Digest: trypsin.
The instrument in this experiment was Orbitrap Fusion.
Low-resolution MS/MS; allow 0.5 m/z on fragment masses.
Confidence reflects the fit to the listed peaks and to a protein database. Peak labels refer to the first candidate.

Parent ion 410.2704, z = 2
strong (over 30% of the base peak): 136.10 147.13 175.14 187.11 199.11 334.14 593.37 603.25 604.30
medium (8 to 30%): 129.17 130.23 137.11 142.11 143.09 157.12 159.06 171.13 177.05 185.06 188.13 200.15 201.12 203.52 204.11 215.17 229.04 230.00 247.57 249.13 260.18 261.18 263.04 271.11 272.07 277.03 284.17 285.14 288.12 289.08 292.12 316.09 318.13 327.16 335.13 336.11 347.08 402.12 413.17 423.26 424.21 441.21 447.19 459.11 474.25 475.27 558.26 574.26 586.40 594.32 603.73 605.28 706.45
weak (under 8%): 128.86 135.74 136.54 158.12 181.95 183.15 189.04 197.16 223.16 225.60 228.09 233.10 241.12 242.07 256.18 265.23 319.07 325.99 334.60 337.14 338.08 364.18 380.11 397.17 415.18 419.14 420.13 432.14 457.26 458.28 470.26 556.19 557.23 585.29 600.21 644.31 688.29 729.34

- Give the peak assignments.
  136.10 imm. Y; 147.13 y1; 199.11 a2; 256.18 a3; 260.18 y2; 284.17 b3; 423.26 y3; 593.37 y5; 706.45 y6

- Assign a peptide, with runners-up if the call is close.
  IIGIYIK (confidence 0.98)